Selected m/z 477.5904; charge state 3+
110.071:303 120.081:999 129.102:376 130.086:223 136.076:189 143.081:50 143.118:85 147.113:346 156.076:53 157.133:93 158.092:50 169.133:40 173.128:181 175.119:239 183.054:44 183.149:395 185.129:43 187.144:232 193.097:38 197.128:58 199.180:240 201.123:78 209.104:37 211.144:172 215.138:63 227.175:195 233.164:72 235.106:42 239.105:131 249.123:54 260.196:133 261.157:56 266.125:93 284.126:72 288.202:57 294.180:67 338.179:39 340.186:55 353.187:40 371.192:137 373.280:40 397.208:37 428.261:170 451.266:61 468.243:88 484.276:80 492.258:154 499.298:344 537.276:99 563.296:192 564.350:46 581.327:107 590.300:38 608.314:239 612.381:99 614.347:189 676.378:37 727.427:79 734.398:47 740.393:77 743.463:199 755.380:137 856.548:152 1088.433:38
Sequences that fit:
1. HQSLAAFLAGM[Oxidation]LR, firm
PTMs: oxidation on M11
Chemical formula: C63H103N19O17S
Theoretical neutral mass: 1429.7500 Da
Precursor error: -0.4 ppm
Matched intensity: 38%
Neutral mass: 1429.749 Da
Stretches of unproven order: H1-Q2, S3-A5, G10-M11
Annotated peaks:
immonium F	120.081
y5-CH4SO	499.298
immonium H	110.071
b6	608.314
y1	175.119
y5	563.296
y4-CH4SO	428.261
y4	492.258
b7	755.380
b5	537.276
y6-CH4SO	612.381
b2	266.125
y2	288.202
y1-NH3	158.092
b6-H2O	590.300
y6	676.378

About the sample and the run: Species in the dataset: Spodoptera frugiperda and Trichoplusia ni. Sample conditions: strain: Sf21; material: cells; extract: tryptic peptides, high pH reversed-phase prefractionated; method: MaxQuant Andromeda peak list, HCD FTMS. The peptides result from digestion with trypsin. Processing: isotope clusters collapsed and converted to charge 1; other peaks left as measured.